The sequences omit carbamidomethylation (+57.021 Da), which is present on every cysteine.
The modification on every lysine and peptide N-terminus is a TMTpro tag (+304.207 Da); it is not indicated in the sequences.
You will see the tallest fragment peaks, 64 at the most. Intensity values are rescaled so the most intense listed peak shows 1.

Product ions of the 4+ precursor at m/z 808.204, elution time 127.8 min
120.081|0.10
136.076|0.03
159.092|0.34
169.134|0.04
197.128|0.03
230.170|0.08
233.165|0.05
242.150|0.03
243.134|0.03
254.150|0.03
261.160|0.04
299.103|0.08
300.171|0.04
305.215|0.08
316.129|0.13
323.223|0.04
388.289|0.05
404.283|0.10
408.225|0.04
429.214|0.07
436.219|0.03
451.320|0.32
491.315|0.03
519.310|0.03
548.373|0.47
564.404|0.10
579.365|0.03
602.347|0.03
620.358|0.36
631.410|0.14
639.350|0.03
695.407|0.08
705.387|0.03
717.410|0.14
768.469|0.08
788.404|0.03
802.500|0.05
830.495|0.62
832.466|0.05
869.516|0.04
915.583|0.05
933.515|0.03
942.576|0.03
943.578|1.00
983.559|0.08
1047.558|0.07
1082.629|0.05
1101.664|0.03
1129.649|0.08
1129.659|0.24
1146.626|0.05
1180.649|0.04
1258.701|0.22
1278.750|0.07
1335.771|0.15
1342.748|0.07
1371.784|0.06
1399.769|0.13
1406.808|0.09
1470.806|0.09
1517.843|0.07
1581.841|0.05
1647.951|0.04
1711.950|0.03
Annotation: 943.58 = b6+; 830.50 = b5+; 548.37 = y2+; 620.36 = b3+; 159.09 = imm(W); 451.32 = y1+; 1129.66 = b7+; 1258.70 = b8+; 1335.77 = y10-CH4SO+; 631.41 = y3-CH4SO+; 717.41 = b4+; 316.13 = int(WE); 1399.77 = y10+; 120.08 = imm(F); 404.28 = b1+; 1406.81 = y11-CH4SO+; 1470.81 = y11+; 695.41 = y3+; 768.47 = y4-CH4SO+; 983.56 = y6-CH4SO+; 305.22 = whole tag; 429.21 = int(LWE); 1047.56 = y6+; 1342.75 = y9+; 1278.75 = y9-CH4SO+; 1371.78 = b9+; 915.58 = a6+; 802.50 = a5+; 1581.84 = y12-NH3+; 1146.63 = y7+; 1082.63 = y7-CH4SO+; 832.47 = y4+; 233.17 = int(LF-CO); 261.16 = int(LF); 1647.95 = y13-CH4SO+; 300.17 = int(LW); 869.52 = y5-CH4SO+; 169.13 = int(PV-CO); 408.23 = y4-NH3++; 491.32 = b2+; 254.15 = int(GPV); 639.35 = int(PLLWE); 242.15 = int(LQ); 602.35 = b3-H2O+; 1711.95 = y13+; 243.13 = int(EL); 933.52 = y5+; 197.13 = int(PV); 1101.66 = a7+
Hits:
1. VSEPLLWELFLQAGPVVNTHM[+15.9949]PK: secure
Formula: C138[13C]14H239N31[15N]4O39S | Matched intensity: 89% | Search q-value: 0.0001 | Protein: Splicing factor 3B subunit 4 (Sf3b4, Q8QZY9) | Organism: Mus musculus | Residues the ladder does not order: L11-Q12, P15-V16

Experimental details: Derived from Mus musculus. Experimental condition: material: chondrocytes; extract: total protein (unenriched); fraction: 07. The proteins underwent trypsin digestion. The data come from Orbitrap Fusion Lumos.